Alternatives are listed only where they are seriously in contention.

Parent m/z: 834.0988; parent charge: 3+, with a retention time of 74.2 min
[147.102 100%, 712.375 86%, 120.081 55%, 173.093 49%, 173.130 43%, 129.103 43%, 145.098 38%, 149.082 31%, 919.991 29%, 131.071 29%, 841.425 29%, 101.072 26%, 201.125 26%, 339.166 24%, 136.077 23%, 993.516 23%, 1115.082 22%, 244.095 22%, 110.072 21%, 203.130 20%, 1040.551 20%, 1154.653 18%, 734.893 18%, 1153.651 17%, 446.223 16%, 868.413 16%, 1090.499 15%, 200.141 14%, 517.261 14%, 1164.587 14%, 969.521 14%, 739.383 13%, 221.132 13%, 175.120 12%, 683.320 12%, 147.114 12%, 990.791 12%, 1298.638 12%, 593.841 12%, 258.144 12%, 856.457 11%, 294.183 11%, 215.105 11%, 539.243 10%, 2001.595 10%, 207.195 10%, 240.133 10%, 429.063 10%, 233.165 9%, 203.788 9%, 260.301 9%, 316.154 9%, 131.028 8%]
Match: TAVDQFQELSDLLAKEPSPANAR
ID confidence: high, 99%
Not ruled out: none found
Precursor error: +5.6 ppm | Matched intensity: 42% | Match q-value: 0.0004
Peak assignments: y7 (712.375), Imm-F (120.081), b2 (173.093), a2 (145.098), y17^2 (919.991), y8 (841.425), Imm-Q (101.072), y18^2 (993.516), y20^2 (1115.082), y10 (1040.551), y11 iso1 (1154.653), y14^2 (734.893), y11 (1153.651), y21^2 (1164.587), y9 (969.521), y1 (175.120), internal LSD (316.154)

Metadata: The sample under study is from Saccharomyces cerevisiae. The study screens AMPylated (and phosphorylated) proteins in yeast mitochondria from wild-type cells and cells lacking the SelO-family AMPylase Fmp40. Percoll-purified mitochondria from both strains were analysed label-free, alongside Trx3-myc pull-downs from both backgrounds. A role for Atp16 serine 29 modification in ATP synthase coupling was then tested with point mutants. The sample: material: mitochondria; genotype: fmp40 deletion; method: Orbitrap Exploris 480, DDA positive mode. The sample was digested using trypsin. Dissociation method: HCD.